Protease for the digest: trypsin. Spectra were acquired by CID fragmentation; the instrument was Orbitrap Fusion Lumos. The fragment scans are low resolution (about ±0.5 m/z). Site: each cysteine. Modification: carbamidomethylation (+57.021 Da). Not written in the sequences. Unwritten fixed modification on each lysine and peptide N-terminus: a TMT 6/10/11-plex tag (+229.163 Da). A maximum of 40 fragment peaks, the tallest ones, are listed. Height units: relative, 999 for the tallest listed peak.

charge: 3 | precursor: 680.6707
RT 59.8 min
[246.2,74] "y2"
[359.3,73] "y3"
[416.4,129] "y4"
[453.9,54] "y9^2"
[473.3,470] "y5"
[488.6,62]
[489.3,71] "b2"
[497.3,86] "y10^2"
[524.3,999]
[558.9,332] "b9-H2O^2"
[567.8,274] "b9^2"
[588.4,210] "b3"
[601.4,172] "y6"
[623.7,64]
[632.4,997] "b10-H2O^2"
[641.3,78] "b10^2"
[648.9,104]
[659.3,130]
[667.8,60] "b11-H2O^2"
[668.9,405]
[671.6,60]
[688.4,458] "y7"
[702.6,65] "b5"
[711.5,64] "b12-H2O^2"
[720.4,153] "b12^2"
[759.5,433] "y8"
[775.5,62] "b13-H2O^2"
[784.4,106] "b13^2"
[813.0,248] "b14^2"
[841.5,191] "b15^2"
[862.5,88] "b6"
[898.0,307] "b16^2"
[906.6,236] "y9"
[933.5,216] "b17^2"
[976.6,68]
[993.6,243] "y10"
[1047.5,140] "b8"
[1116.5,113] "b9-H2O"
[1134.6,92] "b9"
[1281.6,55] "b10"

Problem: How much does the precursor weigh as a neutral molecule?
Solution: 2038.990 Da; that is (m/z − 1.00728) times 3.

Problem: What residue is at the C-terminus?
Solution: It is arginine (R).

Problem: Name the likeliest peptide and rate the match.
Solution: CVVGGCNASFASQGGLAR
Certainty: near certain, 99%
Alternative assignments: n/a

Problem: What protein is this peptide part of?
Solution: Zinc finger protein AEBP2 (AEBP2, Q6ZN18), residues 330 to 347.

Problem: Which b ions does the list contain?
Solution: b2, b3, b5, b6, b8, b9, b10, b12, b13, b14, b15, b16 and b17.

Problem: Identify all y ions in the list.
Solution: y2, y3, y4, y5, y6, y7, y8, y9 and y10.

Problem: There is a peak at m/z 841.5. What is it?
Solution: Peak at m/z 841.5, assigned b15^2: the first 15 residues (CVVGGCNASFASQGG), charge 2+.